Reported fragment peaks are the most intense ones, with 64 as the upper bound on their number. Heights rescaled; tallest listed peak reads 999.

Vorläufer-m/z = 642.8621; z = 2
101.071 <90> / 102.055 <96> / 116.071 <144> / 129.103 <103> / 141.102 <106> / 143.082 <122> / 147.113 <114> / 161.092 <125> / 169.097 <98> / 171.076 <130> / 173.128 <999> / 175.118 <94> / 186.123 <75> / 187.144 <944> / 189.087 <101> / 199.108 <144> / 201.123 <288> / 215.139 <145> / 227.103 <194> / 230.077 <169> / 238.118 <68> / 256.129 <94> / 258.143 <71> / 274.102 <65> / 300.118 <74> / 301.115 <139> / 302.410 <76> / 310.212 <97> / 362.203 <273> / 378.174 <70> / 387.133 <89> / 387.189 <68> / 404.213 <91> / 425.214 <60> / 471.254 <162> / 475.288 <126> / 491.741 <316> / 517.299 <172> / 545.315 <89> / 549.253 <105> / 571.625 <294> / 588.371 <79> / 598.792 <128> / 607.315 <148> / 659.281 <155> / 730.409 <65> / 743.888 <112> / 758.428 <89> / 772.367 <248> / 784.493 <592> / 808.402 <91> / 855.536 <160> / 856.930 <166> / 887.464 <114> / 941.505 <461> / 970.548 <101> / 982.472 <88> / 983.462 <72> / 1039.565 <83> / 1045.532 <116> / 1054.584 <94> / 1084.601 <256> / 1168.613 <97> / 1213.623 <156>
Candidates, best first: {"SINDAPVLISQK": "secure, 99%"}
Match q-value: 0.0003
From protein: Complement component C9 (C9, P02748)
Taxon: Homo sapiens
Neutral mass: 1283.710 Da
Order not shown by the fragments: S1-I2, P6-V7, S10-Q11
Peak annotations: 173.128 a2 | 784.493 y7 | 201.123 b2 | 362.203 y3 | 1084.601 y10 | 855.536 y8 | 301.115 internal-NDA | 475.288 y4 | 147.113 y1 | 129.103 y1-H2O | 970.548 y9 | 310.212 internal-PVL | 101.071 imm. Q | 588.371 y5 | 258.143 y2-NH3

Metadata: The sample analysed here came from Homo sapiens. Experimental condition: material: synovial fluid; clinical group: knee osteoarthritis. Digestion was done with trypsin. For these measurements the instrument was Q Exactive HF-X and fragmentation was done by HCD.